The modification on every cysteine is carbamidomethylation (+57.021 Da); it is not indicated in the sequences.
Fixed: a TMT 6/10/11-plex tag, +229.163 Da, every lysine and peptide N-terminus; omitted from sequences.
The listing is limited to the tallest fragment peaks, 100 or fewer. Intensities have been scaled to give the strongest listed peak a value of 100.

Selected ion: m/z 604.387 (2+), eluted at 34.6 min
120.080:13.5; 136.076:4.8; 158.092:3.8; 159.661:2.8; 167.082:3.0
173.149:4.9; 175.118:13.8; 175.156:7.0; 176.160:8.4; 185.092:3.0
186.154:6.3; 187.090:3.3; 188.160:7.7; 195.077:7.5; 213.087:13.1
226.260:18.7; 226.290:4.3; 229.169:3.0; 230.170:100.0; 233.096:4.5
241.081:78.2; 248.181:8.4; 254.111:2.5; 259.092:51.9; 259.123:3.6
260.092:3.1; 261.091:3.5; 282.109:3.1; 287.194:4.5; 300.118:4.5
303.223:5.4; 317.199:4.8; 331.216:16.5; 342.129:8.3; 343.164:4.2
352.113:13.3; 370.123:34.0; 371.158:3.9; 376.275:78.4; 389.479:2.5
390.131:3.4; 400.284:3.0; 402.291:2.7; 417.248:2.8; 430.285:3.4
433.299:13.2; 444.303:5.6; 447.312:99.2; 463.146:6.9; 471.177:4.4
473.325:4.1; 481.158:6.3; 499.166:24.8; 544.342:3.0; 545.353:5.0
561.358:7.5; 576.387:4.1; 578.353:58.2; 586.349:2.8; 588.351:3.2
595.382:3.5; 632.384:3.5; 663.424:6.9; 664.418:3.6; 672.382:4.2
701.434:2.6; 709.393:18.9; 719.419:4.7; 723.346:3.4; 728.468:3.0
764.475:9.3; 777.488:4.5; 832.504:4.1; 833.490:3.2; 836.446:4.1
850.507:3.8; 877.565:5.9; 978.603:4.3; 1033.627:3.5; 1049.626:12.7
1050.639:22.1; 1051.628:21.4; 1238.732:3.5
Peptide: TITSSLK
Probability: 0.99
Next best: none in contention
Modified residues: only the fixed ones | Chemical formula: C48[13C]8H100N10[15N]2O16 | Theoretical neutral mass: 1206.7589 Da | Matched intensity: 26% | Bonds covered: 6 of 6 | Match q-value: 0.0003 | Protein: Oligophrenin-1 (OPHN1, O60890) | Species: Homo sapiens | Neutral mass: 1206.759 Da | Residues whose order the peaks leave open: none
Peak annotations: tag ion = 230.17, a1+ = 303.22, b1+ = 331.22, y1+ = 376.28, b2+ = 444.30, b3+ = 545.35, y3+ = 576.39, prec-H2O++ = 595.38, b4+ = 632.38, y4+ = 663.42, b5+ = 719.42, y5+ = 764.48, b6+ = 832.50, y6+ = 877.57

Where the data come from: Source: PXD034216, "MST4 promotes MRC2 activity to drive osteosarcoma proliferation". The sample derives from Homo sapiens. Recorded for this sample: strain: SaOS-2; material: osteosarcoma cells; tmt mix: MST4 overexpression and empty vector control, three replicates each. Proteolysis was carried out with trypsin. Instrument: Orbitrap Fusion, HCD.